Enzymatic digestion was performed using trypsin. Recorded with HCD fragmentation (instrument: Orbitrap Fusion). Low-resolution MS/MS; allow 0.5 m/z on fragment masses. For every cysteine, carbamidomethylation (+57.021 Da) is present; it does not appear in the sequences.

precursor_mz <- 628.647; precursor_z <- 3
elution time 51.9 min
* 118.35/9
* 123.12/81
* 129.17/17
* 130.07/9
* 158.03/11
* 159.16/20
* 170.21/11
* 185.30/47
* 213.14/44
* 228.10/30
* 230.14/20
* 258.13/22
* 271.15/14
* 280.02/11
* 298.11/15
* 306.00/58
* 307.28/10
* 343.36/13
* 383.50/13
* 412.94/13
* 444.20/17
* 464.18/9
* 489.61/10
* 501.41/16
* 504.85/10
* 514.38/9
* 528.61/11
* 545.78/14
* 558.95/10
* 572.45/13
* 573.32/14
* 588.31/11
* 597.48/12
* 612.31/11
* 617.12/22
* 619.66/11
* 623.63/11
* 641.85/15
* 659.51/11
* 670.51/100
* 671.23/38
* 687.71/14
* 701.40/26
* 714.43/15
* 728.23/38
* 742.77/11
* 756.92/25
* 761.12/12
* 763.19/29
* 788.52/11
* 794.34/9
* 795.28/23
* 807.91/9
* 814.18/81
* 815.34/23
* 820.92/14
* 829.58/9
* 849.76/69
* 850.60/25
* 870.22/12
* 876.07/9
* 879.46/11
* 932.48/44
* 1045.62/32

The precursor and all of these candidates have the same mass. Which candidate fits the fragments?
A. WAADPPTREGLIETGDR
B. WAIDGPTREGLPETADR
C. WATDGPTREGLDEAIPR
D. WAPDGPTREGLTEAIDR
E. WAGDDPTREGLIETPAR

(E)
The counts of b and y ions that match are 7 for A, 6 for B, 6 for C, 3 for D and 11 for E.

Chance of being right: 99%
Peak identities:
  670.51 y12^2+
  814.18 y15^2+
  849.76 y16^2+
  728.23 y13^2+
  228.10 y2-H2O
  258.13 b2
  230.14 a2
  159.16 imm W
  444.20 y4
  573.32 y5
  343.36 y3
  158.03 y1-NH3 or b3^2+